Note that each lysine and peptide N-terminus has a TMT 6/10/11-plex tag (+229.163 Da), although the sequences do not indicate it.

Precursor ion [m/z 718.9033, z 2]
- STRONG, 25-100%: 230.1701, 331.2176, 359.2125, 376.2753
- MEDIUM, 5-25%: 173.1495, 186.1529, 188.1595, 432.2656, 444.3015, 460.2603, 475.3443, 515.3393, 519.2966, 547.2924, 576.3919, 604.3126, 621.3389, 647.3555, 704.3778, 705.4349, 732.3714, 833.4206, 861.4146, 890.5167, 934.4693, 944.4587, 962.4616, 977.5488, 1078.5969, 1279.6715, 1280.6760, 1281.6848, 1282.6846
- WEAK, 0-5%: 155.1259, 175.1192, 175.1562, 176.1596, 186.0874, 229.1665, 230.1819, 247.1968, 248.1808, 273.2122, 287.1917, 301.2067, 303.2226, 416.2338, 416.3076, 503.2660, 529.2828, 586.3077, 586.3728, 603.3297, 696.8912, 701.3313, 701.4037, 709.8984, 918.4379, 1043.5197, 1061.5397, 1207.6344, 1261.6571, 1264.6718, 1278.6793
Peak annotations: 376.28 = y(1), 475.34 = y(2), 576.39 = y(3), 705.43 = y(4), 890.52 = y(6), 977.55 = y(7), 1078.60 = y(8), 359.21 = b(1), 460.26 = b(2), 547.29 = b(3), 604.31 = b(4), 732.37 = b(5), 861.41 = b(6), 962.46 = b(7), 1061.54 = b(8), 529.28 = b(3)-H2O, 586.31 = b(4)-H2O, 944.46 = b(7)-H2O, 1043.52 = b(8)-H2O, 331.22 = a(1), 432.27 = a(2), 519.30 = a(3), 704.38 = a(5), 833.42 = a(6), 934.47 = a(7), 709.90 = precursor-H2O²⁺, 186.09 = int GQ, 230.17 = tag ion
First choice: ETSGQETVK (firm)
Elemental formula: C55[13C]8H107N13[15N]2O22; Intensity explained: 71%; Bond coverage: 8 of 8; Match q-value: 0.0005; Protein: Proteasome subunit alpha type (KIW84_043071, A0A9D5AU69); Location: 180-188; Protein's organism: Pisum sativum; Residues the ladder does not order: none

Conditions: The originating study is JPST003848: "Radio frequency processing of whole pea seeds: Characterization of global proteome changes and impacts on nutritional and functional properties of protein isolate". Biological source: Lathyrus oleraceus subsp. oleraceus. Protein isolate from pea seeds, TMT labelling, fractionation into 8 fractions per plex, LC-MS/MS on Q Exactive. Sample details: material: seed protein isolate. Proteolysis was carried out with trypsin. The spectra come from Q Exactive, and fragmentation was by HCD.